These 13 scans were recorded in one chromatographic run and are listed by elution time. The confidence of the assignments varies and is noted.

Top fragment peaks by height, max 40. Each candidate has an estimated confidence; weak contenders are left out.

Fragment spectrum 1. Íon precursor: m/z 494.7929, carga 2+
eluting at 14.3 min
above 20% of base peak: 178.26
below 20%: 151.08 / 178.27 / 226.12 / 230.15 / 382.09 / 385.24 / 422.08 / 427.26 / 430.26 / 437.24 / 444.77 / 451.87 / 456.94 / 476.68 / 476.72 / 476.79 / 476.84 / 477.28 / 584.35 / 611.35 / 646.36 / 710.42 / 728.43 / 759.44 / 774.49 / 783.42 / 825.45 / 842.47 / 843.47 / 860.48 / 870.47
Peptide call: KTISQAVNK, firm, 99%
Monoisotopic mass: 987.5713 Da
Bonds covered: 5 of 8
Source protein: Nck-associated protein 1 (NCKAP1, Q9Y2A7)
Taxon: Homo sapiens
Precursor neutral mass: 987.571 Da
Peak assignments:
230.15 b2
611.35 b6-H2O
646.36 y6
710.42 b7-H2O
728.43 b7
759.44 y7
825.45 b8-NH3
842.47 b8
860.48 y8

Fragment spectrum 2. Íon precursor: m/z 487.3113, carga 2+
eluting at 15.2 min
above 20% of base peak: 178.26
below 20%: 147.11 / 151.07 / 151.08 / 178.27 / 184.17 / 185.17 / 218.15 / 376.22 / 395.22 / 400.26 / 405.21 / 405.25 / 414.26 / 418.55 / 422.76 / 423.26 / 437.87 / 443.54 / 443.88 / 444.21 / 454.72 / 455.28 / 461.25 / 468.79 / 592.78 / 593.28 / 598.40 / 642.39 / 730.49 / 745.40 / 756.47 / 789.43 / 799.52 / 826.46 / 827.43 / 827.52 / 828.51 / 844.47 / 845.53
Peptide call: SRKLLSAAK, good, 90%
Monoisotopic mass: 972.6080 Da
Bonds covered: 4 of 8
Source protein: Talin-1 (TLN1, Q9Y490)
Taxon: Homo sapiens
Precursor neutral mass: 972.608 Da
Peak assignments:
147.11 y1
218.15 y2
376.22 y4
405.25 b8-H2O++
414.26 b8++
598.40 b5
730.49 y7
756.47 b7
799.52 a8
827.52 b8

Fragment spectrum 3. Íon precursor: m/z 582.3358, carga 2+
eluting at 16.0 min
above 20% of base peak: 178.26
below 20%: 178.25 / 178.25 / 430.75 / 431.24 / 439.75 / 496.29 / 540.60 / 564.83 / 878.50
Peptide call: ATLPNQVHRK, tentative, 60%
Precursor neutral mass: 1162.657 Da
Peak assignments:
431.24 y7-NH3++
439.75 y7++
496.29 y8++
878.50 y7

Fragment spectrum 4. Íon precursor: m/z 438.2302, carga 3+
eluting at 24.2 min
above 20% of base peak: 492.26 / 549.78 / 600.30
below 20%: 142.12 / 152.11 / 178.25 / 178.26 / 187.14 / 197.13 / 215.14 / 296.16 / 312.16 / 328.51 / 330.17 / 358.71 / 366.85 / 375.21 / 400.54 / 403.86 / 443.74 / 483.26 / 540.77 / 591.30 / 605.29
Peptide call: ITDPHSPSRFR, firm, 99%
Monoisotopic mass: 1311.6684 Da
Bonds covered: 5 of 10
Source protein: Endothelin-converting enzyme 1 (ECE1, P42892)
Taxon: Homo sapiens
Precursor neutral mass: 1311.669 Da
Peak assignments:
187.14 a2
197.13 b2-H2O
215.14 b2
312.16 b3-H2O
328.51 y8+++
330.17 b3
366.85 y9+++
375.21 y6++
400.54 y10+++
443.74 y7++
483.26 y8-H2O++
492.26 y8++
540.77 y9-H2O++
549.78 y9++
591.30 y10-H2O++
600.30 y10++

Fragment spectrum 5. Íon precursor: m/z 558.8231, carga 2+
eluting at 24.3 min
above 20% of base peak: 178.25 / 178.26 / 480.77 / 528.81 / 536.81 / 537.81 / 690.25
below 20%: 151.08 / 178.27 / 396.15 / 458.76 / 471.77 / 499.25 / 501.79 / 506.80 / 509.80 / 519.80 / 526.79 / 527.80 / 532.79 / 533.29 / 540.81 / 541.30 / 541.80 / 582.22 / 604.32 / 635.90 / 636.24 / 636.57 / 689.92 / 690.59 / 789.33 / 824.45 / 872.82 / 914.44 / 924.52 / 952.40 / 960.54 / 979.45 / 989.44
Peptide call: SRIRAAWTR, good, 90%
Monoisotopic mass: 1115.6312 Da
Bonds covered: 3 of 8
Source protein: Nidogen-1 (NID1, P14543)
Taxon: Homo sapiens
Precursor neutral mass: 1115.632 Da
Peak assignments:
471.77 b8++
506.80 y8-NH3++
533.29 y4
604.32 y5
824.45 b7-NH3
924.52 b8-H2O

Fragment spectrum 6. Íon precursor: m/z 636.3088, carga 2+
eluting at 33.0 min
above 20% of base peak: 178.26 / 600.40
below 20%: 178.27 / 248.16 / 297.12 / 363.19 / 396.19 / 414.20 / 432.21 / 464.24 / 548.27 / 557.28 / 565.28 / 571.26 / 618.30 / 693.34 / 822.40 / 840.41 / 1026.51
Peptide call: SASSVFQTTDTK, firm, 99%
Monoisotopic mass: 1270.6041 Da
Bonds covered: 8 of 11
Source protein: Short coiled-coil protein (SCOC, Q9UIL1)
Taxon: Homo sapiens
Precursor neutral mass: 1270.603 Da
Peak assignments:
248.16 y2
363.19 y3
414.20 b5-H2O
432.21 b5
464.24 y4
548.27 y10-H2O++
557.28 y10++
565.28 y5
693.34 y6
822.40 y7-H2O
840.41 y7
1026.51 y9

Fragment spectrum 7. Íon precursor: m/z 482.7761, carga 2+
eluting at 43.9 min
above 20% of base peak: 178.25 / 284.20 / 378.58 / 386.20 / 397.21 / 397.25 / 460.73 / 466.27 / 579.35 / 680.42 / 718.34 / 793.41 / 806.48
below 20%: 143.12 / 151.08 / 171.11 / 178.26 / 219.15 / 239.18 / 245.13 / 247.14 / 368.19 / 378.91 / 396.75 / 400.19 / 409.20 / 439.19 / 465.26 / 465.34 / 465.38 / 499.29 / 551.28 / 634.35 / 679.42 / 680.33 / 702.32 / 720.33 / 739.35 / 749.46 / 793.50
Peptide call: ASGGIIGYVK, good, 90%
Monoisotopic mass: 963.5389 Da
Bonds covered: 4 of 9
Source protein: Transmembrane protein 14C (TMEM14C, Q9P0S9)
Taxon: Homo sapiens
Precursor neutral mass: 963.538 Da
Peak assignments:
284.20 GII internal
368.19 b5-H2O
386.20 b5
466.27 y4
499.29 b6
579.35 y5
749.46 y7
806.48 y8

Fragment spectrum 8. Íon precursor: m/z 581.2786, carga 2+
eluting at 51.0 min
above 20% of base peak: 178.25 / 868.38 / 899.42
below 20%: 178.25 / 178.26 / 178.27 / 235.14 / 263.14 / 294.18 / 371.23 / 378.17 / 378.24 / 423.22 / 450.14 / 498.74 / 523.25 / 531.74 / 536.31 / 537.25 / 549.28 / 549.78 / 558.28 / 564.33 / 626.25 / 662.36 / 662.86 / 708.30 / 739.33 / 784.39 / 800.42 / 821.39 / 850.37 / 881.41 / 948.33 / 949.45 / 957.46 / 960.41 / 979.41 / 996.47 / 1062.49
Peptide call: VYDTM[Oxidation]IEKF, firm, 99%
Monoisotopic mass: 1160.5424 Da
Bonds covered: 7 of 8
Source protein: Receptor-type tyrosine-protein phosphatase zeta (PTPRZ1, P23471)
Taxon: Homo sapiens
Precursor neutral mass: 1160.543 Da
Peak assignments:
235.14 a2
263.14 b2
294.18 y2
371.23 IEK internal
378.17 b3
423.22 y3
498.74 b8++
531.74 y8++
536.31 y4
549.28 precursor-CH4SO++
626.25 b5
739.33 b6
784.39 y6
850.37 b7-H2O
868.38 b7
881.41 y7-H2O
899.42 y7
996.47 b8
1062.49 y8

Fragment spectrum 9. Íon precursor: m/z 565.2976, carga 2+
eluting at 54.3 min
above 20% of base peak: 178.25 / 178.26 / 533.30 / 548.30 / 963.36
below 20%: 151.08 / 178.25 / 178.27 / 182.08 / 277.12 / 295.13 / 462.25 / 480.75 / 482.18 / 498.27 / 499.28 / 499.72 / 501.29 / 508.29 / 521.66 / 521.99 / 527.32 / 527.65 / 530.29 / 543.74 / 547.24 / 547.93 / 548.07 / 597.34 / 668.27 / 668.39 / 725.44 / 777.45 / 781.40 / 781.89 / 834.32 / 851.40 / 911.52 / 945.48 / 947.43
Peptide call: AM[Oxidation]WKVGFFK, good, 90%
Monoisotopic mass: 1128.5790 Da
Bonds covered: 4 of 8
Source protein: Integrin alpha-IIb (ITGA2B, P08514)
Taxon: Homo sapiens
Precursor neutral mass: 1128.581 Da
Peak assignments:
498.27 y4
533.30 precursor-CH4SO++
597.34 y5
725.44 y6
911.52 y7

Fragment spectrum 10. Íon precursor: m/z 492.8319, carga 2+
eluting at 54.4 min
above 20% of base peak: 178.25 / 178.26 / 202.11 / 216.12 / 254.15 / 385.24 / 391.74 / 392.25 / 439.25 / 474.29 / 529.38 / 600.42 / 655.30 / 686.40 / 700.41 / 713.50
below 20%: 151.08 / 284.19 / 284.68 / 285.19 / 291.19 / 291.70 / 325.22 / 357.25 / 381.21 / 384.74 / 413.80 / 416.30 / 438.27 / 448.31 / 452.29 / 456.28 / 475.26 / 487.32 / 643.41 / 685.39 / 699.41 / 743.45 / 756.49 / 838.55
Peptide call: GTLLALLRK, firm, 99%
Monoisotopic mass: 983.6492 Da
Bonds covered: 6 of 8
Source protein: P-selectin (SELP, P16109)
Taxon: Homo sapiens
Precursor neutral mass: 983.649 Da
Peak assignments:
254.15 b3-H2O
357.25 y6++
413.80 y7++
416.30 y3
438.27 b5-H2O
456.28 b5
529.38 y4
600.42 y5
713.50 y6
838.55 b8

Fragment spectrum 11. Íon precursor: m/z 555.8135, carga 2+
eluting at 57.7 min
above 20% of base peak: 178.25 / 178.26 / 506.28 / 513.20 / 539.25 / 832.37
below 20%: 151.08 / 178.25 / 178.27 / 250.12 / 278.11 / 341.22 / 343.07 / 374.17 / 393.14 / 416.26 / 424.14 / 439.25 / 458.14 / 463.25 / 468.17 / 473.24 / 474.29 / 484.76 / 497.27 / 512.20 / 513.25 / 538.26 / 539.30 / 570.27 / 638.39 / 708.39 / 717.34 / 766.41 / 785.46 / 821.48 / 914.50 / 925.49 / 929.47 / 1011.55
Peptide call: VPEFPLSPPK, firm, 99%
Monoisotopic mass: 1109.6121 Da
Bonds covered: 5 of 9
Source protein: Stathmin (STMN1, P16949)
Taxon: Homo sapiens
Precursor neutral mass: 1109.612 Da
Peak assignments:
341.22 y3
374.17 PEF internal
473.24 b4
497.27 y9-H2O++
506.28 y9++
638.39 y6
785.46 y7
914.50 y8
1011.55 y9
Probably co-isolated: NYDFGPIHM[Oxidation], charge 2, m/z 555.24; its peaks: b2 278.11, b3 393.14, y4 513.25, y5 570.27, y6 717.34, y7 832.37

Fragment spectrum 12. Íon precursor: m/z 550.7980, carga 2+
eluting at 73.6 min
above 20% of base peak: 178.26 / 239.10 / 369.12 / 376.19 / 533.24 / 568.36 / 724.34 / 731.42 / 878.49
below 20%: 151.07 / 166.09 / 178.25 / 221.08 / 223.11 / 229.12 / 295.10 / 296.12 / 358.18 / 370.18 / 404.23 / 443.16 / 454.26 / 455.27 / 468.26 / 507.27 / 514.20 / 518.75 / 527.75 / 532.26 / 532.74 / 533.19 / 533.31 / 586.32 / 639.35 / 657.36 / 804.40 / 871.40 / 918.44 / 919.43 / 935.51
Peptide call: ARNLIYFGF, firm, 99%
Monoisotopic mass: 1099.5815 Da
Bonds covered: 5 of 8
Precursor neutral mass: 1099.581 Da
Peak assignments:
166.09 y1
223.11 y2
370.18 y3
455.27 b4
468.26 b8++
533.24 y4
568.36 b5
731.42 b6
878.49 b7
935.51 b8
Probably co-isolated: EVFPLAM[Oxidation]NY, charge 2, m/z 550.26; its peaks: b2 229.12, y2 296.12, b3 376.19, y4 514.20, b5 586.32, b6 657.36, y6 724.34, b7 804.40, y7 871.40, b8 918.44

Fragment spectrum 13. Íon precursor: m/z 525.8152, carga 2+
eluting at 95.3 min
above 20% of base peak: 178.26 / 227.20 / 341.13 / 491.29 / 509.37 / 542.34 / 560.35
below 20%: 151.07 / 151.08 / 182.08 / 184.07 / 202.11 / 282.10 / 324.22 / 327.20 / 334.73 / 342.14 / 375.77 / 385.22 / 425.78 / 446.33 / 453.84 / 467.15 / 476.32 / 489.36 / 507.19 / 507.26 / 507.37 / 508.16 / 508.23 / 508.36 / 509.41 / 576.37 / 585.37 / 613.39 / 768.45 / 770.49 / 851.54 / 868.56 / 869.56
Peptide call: LIFSVPIVY, good, 90%
Monoisotopic mass: 1049.6161 Da
Bonds covered: 3 of 8
Source protein: Reticulon-3 (RTN3, O95197)
Taxon: Homo sapiens
Precursor neutral mass: 1049.616 Da
Peak assignments:
182.08 y1
491.29 y4
542.34 b5-H2O
560.35 b5
770.49 b7
851.54 b8-H2O
869.56 b8

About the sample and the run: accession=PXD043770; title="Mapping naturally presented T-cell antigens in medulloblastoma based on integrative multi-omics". In terms of species, the sample is from Homo sapiens. Conditions of this sample: material: brain tumor tissue; clinical group: medulloblastoma; extract: HLA class I immunoprecipitation (W6/32). Was there a digestion step? No, the peptides were measured without protease treatment. The spectra come from Orbitrap Fusion Lumos, and fragmentation was by CID.